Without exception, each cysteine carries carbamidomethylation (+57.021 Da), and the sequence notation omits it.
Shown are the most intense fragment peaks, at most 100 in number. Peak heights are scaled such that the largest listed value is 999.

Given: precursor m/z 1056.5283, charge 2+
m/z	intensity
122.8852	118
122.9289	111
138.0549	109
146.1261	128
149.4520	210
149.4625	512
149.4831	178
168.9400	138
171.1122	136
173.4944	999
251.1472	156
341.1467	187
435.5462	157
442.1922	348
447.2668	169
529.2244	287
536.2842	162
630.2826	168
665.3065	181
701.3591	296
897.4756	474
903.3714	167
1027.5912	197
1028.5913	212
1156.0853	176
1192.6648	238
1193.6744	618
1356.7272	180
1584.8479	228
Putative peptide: TPQDSPMYPVVPVHLDGIF, probability 90%
Calculated mass: 2111.0398 Da
Mass error: +1.1 ppm
Matched intensity: 29%
Cleavages seen: 5 of 18
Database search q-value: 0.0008
Order not shown by the fragments: T1-D4, P6-Y8, P9-V11, P12-V13, H14-F19
Ion assignments: 171.1122 [a2], 341.1467 [internal-PQD], 442.1922 [b4], 447.2668 [internal-PVHL], 529.2244 [b5], 701.3591 [y6], 897.4756 [y8], 1192.6648 [y11]

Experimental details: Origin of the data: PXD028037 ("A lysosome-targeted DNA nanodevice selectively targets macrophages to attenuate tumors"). Origin (species): Mus musculus. Proteolytic enzyme: trypsin. Spectra were recorded on Orbitrap Fusion Lumos using HCD fragmentation.